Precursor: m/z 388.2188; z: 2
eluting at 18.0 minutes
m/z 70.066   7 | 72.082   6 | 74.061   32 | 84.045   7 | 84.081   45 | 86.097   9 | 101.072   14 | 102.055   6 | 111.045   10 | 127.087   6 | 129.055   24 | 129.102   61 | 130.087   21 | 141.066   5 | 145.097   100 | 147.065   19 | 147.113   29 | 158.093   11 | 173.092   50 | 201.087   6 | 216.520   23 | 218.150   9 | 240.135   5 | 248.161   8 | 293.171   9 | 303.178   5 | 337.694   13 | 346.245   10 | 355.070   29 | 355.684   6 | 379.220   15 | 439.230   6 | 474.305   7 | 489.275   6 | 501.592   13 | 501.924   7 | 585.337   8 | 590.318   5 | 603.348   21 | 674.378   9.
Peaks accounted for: 147.113 is y1, 218.150 is y2, 346.245 is y3, 474.305 is y4, 603.348 is y5, 674.378 is y6, 337.694 is y6(2+), 173.092 is b2, 129.102 is y1-18, 130.087 is y1-17, 585.337 is y5-18, 293.171 is y5-18(2+), 74.061 is a1, 145.097 is a2, 201.087 is int. AE, 84.045 is immonium E-18, 84.081 is immonium K-17, 101.072 is immonium Q, 102.055 is immonium E
Leading candidate: TAEQKAK
Match probability: 99%
Mass error: -0.7 ppm | Intensity explained: 67% | Backbone bonds with an ion: 6 of 6 | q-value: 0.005 | Protein match: Uridine-cytidine kinase 1 (Uck1, P52623) | Location: 72-78 | Organism: Mus musculus | Peptide ends: one end was not made by the enzyme | Residues whose order the peaks leave open: none

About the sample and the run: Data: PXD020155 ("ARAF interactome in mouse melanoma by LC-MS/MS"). Organism: Mus musculus. Sample details: strain: NRAS-mutated mouse melanoma cells; material: cultured melanoma cells; medium: HAM F-12 with 10% fetal bovine serum; extract: anti-ARAF immunoprecipitation, on-bead tryptic digest. Enzyme: trypsin. Mass spectrometer: Q Exactive HF-X. Fragmentation method: HCD.